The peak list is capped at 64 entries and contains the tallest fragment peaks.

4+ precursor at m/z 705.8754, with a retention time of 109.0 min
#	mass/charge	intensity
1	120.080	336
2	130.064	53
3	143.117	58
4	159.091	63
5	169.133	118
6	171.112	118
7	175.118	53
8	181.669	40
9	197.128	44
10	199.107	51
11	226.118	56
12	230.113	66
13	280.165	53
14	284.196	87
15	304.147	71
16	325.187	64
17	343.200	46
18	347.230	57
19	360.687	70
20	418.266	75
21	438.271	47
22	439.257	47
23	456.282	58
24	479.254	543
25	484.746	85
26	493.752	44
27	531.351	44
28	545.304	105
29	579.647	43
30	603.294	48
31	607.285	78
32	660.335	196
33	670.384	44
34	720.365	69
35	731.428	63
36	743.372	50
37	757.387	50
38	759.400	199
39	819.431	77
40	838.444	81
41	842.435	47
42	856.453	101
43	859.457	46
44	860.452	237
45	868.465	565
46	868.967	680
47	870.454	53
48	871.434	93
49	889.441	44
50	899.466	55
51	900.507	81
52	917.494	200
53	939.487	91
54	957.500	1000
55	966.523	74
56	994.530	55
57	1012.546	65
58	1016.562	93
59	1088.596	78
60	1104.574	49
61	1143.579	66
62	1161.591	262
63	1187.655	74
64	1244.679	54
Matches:
  QTLLW(kyn)QDPVPAVSHDLVGEAEIASLK | 0.40
Identified fragments: y3+ +SLK at 347.230 | y4+ +A at 418.266 | y5+ +I at 531.351 | y7+ +AE at 731.428 | y9+ +GE at 917.494 | y10+ +V at 1016.562 | y12+ +DL at 1244.679 | y17++ at 868.465 | y19++ +PV at 966.523 | b2+ +QT at 230.113 | b3+ +L at 343.200 | b4+ +L at 456.282 | b7+ +W(kyn)QD at 889.441 | y17-H2O++ at 859.457 | b3-H2O+ at 325.187 | b4-H2O+ at 438.271 | b4-NH3+ at 439.257 | b6-NH3+ at 757.387 | b7-H2O+ at 871.434 | int PAVSHD at 607.285 | W immonium at 159.091 | y17++ iso1 at 868.967

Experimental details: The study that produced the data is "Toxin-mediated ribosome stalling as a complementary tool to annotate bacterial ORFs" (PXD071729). Species sampled: Mycobacterium tuberculosis H37Rv. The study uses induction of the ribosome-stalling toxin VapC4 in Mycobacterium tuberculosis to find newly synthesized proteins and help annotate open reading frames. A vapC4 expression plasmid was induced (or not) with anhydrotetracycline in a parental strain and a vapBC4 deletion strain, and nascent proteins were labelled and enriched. The protease used was trypsin. Instrument = Orbitrap Eclipse.